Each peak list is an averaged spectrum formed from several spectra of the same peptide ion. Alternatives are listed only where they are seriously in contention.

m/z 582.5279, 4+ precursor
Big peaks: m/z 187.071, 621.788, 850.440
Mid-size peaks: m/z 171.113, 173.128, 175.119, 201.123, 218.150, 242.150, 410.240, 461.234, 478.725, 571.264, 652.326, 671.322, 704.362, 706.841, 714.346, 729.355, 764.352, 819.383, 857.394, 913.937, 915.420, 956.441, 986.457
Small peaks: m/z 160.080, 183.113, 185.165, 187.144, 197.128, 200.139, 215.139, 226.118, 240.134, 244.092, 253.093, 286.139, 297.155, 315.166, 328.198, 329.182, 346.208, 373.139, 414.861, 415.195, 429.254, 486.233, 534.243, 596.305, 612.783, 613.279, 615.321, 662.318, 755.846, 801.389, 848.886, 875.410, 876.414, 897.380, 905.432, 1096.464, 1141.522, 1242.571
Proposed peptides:
1. DAGEKLWDAVTGQHDKDDQAK [99%]
Cleavages seen: 17 of 20 | Protein match: Potassium binding protein Kbp (kbp, P0ADE6) | Residues: 9-29 | Order taken from the database: D1-A2, G12-Q13, A20-K21
Fragment annotation:
mz,ion
171.113,AV internal
187.071,b2
200.139,y2-H2O
201.123,y2-NH3
218.150,y2
244.092,b3
253.093,HD internal
286.139,DAV internal
297.155,GEK-H2O internal
315.166,GEK internal
328.198,y3-H2O
329.182,y3-NH3
346.208,y3
373.139,b4
414.861,y11+++
415.195,LWD internal
461.234,y4
478.725,y8++
486.233,LWDA internal
571.264,y10++
596.305,b6-H2O
612.783,y11-H2O++
613.279,y11-H2O++ iso1
621.788,y11++
652.326,y17+++
662.318,y12-H2O++
671.322,y12++
704.362,y6
706.841,y13++
714.346,y19+++
755.846,y14-NH3++
764.352,y14++
819.383,y7
848.886,y15-NH3++
857.394,y15++
876.414,b16++
913.937,y16++
915.420,b8
956.441,y8
986.457,b9
1141.522,y10
1242.571,y11

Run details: The sample analysed here came from Escherichia coli. Peptides were fragmented with HCD.